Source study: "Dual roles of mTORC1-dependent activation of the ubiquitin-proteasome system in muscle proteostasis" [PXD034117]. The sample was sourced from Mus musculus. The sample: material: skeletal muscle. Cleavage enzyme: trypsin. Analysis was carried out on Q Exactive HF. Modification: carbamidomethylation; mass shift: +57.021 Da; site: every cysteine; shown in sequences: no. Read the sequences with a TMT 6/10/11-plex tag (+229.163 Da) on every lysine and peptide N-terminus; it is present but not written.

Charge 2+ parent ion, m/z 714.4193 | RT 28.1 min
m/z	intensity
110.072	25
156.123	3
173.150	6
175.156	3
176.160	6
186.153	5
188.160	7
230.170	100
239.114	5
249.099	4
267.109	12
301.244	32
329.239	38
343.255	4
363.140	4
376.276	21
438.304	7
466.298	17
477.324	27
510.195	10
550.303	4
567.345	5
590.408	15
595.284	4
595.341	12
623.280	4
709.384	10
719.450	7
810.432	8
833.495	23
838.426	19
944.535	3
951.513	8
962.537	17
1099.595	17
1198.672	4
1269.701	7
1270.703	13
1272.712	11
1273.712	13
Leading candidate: VHENEITK
Confidence in the match: 99%
Modified residues: only the fixed ones; Matched intensity: 82%; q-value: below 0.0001; Protein match: Decorin (Dcn, P28654); Protein positions: 152-159; Organism: Mus musculus; Order not fixed by the main ion series: none
Fragment ions:
376.276	y1
477.324	y2
590.408	y3
719.450	y4
833.495	y5
962.537	y6
1099.595	y7
550.303	y7++
329.239	b1
466.298	b2
595.341	b3
709.384	b4
838.426	b5
951.513	b6
301.244	a1
438.304	a2
567.345	a3
810.432	a5
239.114	int HE-CO
249.099	int HE-H2O
267.109	int HE
510.195	int HENE
110.072	H immonium
230.170	whole tag